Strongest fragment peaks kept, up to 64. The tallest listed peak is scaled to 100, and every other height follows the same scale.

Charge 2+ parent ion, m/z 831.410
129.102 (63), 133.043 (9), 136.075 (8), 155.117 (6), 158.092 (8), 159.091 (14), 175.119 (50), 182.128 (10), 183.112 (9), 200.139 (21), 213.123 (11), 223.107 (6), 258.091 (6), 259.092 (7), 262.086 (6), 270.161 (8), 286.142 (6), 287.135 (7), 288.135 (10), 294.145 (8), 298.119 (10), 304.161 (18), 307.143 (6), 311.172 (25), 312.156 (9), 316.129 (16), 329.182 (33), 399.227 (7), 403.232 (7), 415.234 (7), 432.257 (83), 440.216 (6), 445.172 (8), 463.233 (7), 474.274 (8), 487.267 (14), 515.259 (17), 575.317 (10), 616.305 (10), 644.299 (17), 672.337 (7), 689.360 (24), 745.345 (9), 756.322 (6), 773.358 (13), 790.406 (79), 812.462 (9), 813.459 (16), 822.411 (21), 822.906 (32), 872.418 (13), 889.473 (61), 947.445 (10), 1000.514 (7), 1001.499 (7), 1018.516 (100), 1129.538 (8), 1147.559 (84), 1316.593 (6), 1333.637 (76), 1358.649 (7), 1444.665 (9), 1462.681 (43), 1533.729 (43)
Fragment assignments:
m/z 175.119: y1
m/z 304.161: y2
m/z 403.232: y3
m/z 474.274: y4
m/z 575.317: y5
m/z 689.360: y6
m/z 790.406: y7
m/z 889.473: y8
m/z 1018.516: y9
m/z 1147.559: y10
m/z 1333.637: y11
m/z 1462.681: y12
m/z 1533.729: y13
m/z 200.139: b2
m/z 329.182: b3
m/z 515.259: b4
m/z 644.299: b5
m/z 872.418: b7
m/z 1358.649: b12
m/z 158.092: y1-NH3
m/z 287.135: y2-NH3
m/z 672.337: y6-NH3
m/z 1000.514: y9-H2O
m/z 1001.499: y9-NH3
m/z 1129.538: y10-H2O
m/z 1444.665: y12-H2O
m/z 182.128: b2-H2O
m/z 183.112: b2-NH3
m/z 311.172: b3-H2O
m/z 312.156: b3-NH3
m/z 756.322: b6-NH3
m/z 487.267: a4
m/z 616.305: a5
m/z 822.411: precursor-H2O++
m/z 822.906: precursor-NH3++
m/z 259.092: int EE
m/z 288.135: int EW-CO
m/z 298.119: int EW-H2O
m/z 316.129: int EW
m/z 445.172: int EWE
m/z 159.091: immonium W
Possible sequences:
1. KAEWEEVTNTAVER	99%
Modified residues: none
Chemical formula: C71H112N20O26
Monoisotopic mass: 1660.8057 Da
Explained intensity: 75%
Bonds covered: 13 of 13
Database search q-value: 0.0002
Observed mass: 1660.805 Da
Stretches of unproven order: none

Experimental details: The analysed material came from Sus scrofa domesticus. Porcine hearts decellularized and processed to ECM hydrogel; bottom-up proteomics digestion; LC-MS/MS on Q Exactive HF. Experimental condition: material: decellularized heart extracellular matrix hydrogel. The proteins were cleaved with trypsin. Setup: Q Exactive HF, HCD.